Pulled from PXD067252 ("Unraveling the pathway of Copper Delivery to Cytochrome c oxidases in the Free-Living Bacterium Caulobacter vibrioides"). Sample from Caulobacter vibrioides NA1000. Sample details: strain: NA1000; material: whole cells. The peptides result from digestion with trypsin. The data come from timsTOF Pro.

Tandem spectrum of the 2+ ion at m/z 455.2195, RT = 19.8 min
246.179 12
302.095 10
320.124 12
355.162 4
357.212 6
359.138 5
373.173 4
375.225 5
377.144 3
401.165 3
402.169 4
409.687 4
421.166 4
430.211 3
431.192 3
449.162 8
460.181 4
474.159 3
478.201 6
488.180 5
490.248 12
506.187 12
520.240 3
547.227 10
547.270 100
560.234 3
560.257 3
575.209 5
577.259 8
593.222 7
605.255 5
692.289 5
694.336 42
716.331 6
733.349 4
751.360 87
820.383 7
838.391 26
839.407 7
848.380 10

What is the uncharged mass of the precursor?
(m/z − 1.00728) × 2 = 908.424 Da.

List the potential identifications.
ASGFGDEVK
Estimated probability: 0.99
Close rivals: none close

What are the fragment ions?
y2+ = 246.179; internal-GDE = 302.095; internal-FGD = 320.124; y3-H2O+ = 357.212; y3+ = 375.225; internal-GFGD = 377.144; internal-GDEV = 401.165; internal-FGDE = 449.162; y4+ = 490.248; y5+ = 547.270; y6+ = 694.336; y7-H2O+ = 733.349; y7+ = 751.360; y8-H2O+ = 820.383; y8+ = 838.391

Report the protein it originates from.
Glutamyl-tRNA(Gln) amidotransferase subunit A (gatA, B8GZJ5), residues 350 to 358.